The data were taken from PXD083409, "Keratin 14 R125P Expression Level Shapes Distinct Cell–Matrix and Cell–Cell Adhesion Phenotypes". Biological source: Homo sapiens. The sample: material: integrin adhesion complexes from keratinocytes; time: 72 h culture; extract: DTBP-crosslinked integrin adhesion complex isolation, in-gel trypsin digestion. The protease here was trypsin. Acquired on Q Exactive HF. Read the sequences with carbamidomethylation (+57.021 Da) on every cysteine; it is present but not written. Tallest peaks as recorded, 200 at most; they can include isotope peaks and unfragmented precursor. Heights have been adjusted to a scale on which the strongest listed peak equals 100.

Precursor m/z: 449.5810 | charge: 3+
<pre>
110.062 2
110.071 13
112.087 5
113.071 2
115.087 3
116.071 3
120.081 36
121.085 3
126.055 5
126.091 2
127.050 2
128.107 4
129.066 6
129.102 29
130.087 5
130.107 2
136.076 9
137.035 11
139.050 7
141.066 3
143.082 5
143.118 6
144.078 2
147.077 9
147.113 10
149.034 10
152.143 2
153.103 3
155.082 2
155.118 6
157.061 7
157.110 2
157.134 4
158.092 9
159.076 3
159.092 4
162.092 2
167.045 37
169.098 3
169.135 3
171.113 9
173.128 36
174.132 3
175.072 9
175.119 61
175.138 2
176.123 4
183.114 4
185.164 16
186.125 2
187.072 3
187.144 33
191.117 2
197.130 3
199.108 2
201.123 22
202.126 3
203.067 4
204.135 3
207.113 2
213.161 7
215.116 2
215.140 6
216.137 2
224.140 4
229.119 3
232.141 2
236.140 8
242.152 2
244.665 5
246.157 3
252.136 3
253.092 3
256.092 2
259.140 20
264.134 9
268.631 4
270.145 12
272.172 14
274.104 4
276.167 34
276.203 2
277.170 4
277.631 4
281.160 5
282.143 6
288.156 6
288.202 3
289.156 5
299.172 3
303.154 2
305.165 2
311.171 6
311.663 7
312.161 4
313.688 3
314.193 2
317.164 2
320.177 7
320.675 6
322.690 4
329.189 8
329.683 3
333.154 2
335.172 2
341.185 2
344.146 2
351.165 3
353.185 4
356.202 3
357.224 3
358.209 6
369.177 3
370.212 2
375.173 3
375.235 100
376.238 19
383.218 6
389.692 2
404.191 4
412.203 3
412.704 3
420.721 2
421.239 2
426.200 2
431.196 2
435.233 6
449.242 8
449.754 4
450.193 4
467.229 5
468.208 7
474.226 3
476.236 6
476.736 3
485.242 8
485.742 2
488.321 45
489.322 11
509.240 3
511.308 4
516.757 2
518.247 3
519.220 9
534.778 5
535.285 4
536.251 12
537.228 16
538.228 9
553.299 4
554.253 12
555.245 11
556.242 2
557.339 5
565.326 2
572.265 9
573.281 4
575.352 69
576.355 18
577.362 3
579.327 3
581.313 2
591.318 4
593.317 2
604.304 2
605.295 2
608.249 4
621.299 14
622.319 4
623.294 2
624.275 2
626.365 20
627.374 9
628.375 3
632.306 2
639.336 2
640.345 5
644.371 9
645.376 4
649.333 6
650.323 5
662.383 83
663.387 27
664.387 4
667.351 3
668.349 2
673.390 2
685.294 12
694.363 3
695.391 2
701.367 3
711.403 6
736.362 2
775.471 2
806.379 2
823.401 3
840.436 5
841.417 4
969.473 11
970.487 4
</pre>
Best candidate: (ac)-QKADSLSSLVTR
Certainty: 60%
Alternatives: QK(ac)ADSLSSLVTR (prob. 25%)
Localization is not certain.
Taxon: Homo sapiens
Assigned peaks (first sequence): y1 = 175.119, y2 = 276.167, y3 = 375.235, y4 = 488.321, y4²⁺ = 244.665, y5 = 575.352, y6 = 662.383, y7 = 775.471, b2 = 299.172, b3 = 370.212, b5 = 572.265, y1-H2O = 157.110, y1-NH3 = 158.092, y2-NH3 = 259.140, y3-H2O = 357.224, y3-NH3 = 358.209, y5-H2O = 557.339, y6-H2O = 644.371, y6-H2O²⁺ = 322.690, b2-H2O = 281.160, b2-NH3 = 282.143, b3-NH3 = 353.185, b4-H2O = 467.229, b4-NH3 = 468.208, b5-H2O = 554.253, b5-NH3 = 555.245, b5-H2O²⁺ = 277.631, a1 = 143.082, internal SS-CO = 147.077, internal SS-H2O = 157.061, internal AD-CO = 159.076, internal SL-CO = 173.128, internal SS = 175.072, internal SL-H2O = 183.114, internal LV-CO = 185.164, internal AD = 187.072, internal SL = 201.123, internal DS = 203.067, internal LV = 213.161, internal ADS-H2O = 256.092, internal SLS-H2O = 270.145, internal ADS = 274.104, internal SLS = 288.156, imm R-NH3 = 112.087, internal SL-CO 13C = 174.132, y1 13C = 176.123, internal SL 13C = 202.126, y2 13C = 277.170, y3 13C = 376.238, y4 13C = 489.322, y5 13C = 576.355, y5 13C2 = 577.362, y6-H2O 13C = 645.376, y6 13C = 663.387, y6 13C2 = 664.387